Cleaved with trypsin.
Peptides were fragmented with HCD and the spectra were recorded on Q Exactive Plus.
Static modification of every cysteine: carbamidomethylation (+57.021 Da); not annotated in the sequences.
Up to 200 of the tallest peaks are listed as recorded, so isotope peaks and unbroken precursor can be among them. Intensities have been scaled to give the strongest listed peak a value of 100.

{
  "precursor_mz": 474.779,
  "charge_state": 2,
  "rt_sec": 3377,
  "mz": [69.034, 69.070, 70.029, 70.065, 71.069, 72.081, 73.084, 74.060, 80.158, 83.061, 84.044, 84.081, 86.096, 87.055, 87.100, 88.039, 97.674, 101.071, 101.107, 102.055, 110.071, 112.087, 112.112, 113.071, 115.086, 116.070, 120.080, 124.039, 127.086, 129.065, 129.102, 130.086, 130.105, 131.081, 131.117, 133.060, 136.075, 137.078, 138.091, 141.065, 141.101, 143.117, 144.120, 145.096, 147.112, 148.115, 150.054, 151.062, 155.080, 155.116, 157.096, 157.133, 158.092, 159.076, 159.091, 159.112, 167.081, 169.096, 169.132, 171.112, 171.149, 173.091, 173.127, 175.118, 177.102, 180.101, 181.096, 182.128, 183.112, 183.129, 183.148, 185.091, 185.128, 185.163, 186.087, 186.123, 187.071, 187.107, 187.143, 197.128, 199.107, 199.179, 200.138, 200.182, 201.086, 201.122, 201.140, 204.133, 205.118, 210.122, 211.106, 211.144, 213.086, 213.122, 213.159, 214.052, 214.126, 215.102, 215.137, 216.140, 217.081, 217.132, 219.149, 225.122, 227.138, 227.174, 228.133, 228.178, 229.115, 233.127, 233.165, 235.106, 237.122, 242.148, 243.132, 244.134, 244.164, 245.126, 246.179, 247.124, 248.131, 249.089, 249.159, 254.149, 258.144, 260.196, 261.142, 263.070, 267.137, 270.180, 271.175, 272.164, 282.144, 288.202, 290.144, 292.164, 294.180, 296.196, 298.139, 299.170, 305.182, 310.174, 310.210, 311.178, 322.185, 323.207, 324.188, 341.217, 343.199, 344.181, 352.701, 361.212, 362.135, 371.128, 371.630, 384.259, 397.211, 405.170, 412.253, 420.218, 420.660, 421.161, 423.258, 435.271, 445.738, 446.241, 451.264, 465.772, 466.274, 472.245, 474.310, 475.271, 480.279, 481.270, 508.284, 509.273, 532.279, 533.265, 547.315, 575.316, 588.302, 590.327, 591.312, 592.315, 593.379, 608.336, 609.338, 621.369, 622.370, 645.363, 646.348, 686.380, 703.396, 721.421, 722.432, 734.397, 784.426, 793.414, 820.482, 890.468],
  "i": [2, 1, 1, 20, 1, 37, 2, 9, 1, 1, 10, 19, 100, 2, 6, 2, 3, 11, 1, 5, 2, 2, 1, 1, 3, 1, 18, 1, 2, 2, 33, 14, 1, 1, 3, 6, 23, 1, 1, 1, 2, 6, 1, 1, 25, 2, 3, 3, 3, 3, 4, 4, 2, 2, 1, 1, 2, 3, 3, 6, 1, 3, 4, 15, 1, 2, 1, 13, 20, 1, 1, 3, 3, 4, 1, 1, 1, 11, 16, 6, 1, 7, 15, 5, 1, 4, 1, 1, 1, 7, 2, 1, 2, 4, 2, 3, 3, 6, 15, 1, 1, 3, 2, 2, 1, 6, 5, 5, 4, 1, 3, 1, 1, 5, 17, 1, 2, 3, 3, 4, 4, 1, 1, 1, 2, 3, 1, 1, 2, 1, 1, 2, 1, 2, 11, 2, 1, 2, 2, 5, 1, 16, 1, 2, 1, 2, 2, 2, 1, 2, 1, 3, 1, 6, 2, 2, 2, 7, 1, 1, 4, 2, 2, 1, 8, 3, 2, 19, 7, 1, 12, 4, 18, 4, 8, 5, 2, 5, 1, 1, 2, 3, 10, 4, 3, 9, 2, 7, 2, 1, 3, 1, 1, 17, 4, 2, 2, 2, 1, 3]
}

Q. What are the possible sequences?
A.
  QVLQGLYK (0.99)

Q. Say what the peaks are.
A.
* 72.08 = V immonium
* 73.08 = V immonium 13C
* 84.04 = Q-NH3 immonium
* 84.08 = K-NH3 immonium
* 86.10 = L/I immonium
* 87.10 = L/I immonium 13C
* 101.07 = a1
* 101.11 = K immonium
* 129.10 = y1-H2O
* 130.09 = y1-NH3
* 130.11 = y1-H2O 13C
* 136.08 = Y immonium
* 137.08 = Y immonium 13C
* 143.12 = internal GL-CO
* 144.12 = internal GL-CO 13C
* 147.11 = y1
* 148.12 = y1 13C
* 158.09 = internal QG-CO
* 171.11 = internal GL
* 185.16 = internal VL-CO
* 186.09 = internal QG
* 200.14 = a2
* 210.12 = b2-H2O
* 211.11 = b2-NH3
* 213.16 = internal VL
* 228.13 = b2
* 242.15 = internal LQ
* 292.16 = y2-H2O
* 299.17 = internal LQG
* 310.17 = y2
* 311.18 = y2 13C
* 323.21 = b3-H2O
* 324.19 = b3-NH3
* 341.22 = b3
* 352.70 = y6-NH3++
* 361.21 = y6++
* 412.25 = internal LQGL
* 423.26 = y3
* 451.26 = b4-H2O
* 465.77 = parent-H2O++
* 466.27 = parent-H2O++ 13C
* 480.28 = y4
* 508.28 = b5-H2O
* 509.27 = b5-NH3
* 591.31 = y5-NH3
* 592.32 = y5-NH3 13C
* 608.34 = y5
* 609.34 = y5 13C
* 621.37 = b6-H2O
* 622.37 = b6-H2O 13C
* 721.42 = y6
* 784.43 = b7-H2O
* 820.48 = y7

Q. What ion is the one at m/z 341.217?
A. For m/z 341.217, the assignment is b3: the first 3 residues (QVL), charge 1+.

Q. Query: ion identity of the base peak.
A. The ion L/I immonium gives the peak at m/z 86.096; it corresponds to the immonium ion of leucine or isoleucine.

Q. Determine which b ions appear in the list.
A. b2 and b3.